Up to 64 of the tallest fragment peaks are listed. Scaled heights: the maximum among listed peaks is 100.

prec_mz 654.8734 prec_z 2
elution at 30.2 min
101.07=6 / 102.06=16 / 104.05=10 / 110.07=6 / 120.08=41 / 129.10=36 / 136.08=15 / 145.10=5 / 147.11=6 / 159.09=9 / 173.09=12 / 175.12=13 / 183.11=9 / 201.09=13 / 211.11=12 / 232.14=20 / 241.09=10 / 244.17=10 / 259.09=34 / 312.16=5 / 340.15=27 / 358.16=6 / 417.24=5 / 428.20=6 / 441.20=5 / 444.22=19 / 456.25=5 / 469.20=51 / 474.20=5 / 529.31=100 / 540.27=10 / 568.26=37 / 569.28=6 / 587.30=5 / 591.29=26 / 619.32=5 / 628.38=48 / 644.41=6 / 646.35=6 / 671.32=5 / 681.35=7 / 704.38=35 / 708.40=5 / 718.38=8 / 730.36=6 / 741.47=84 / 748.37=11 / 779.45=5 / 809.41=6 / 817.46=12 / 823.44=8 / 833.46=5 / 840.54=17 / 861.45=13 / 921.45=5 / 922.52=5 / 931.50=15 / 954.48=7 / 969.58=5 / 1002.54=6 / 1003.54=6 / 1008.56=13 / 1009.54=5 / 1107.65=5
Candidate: [Gln->pyro-Glu]-QVEEVIVPVASR
Certainty: 90%
Modified residues: cyclisation to pyroglutamate on the N-terminus
Calculated mass: 1307.7085 Da
Intensity explained: 53%
Backbone bonds with an ion: 7 of 11
Protein: Oligoendopeptidase F (DEACI_1068, A0A8S0Y288)
Location: 239-250
Species: Acididesulfobacillus acetoxydans
Neutral mass: 1307.732 Da
Order not shown by the fragments: Q1-V2, P8-S11
Marked peaks:
101.07 imm. Q
102.06 imm. E
175.12 y1
183.11 a2
211.11 b2
241.09 internal EE-H2O
259.09 internal EE
312.16 a3
340.15 b3
358.16 internal VEE
441.20 a4
469.20 b4
529.31 y5
540.27 a5
568.26 b5
628.38 y6
646.35 precursor-NH3++
681.35 b6
741.47 y7
840.54 y8
969.58 y9
Likely co-fragmented peptide: FDRDLTLFMDYKAAQK/3 at m/z 654.67, with y1 147.11, b6 748.37, y7 823.44, b7 861.45, y8 954.48

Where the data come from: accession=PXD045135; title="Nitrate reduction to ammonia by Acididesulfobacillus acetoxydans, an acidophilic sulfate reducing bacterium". The material is from Acididesulfobacillus acetoxydans. Conditions of this sample: strain: DSM 29876; material: cells; medium: anoxic basal medium with glycerol and yeast extract; time: mid-exponential phase; treatment: nitrate as electron acceptor (20 mM nitrate). Digestion enzyme: trypsin. How were the spectra acquired? On Orbitrap Exploris 480, using HCD.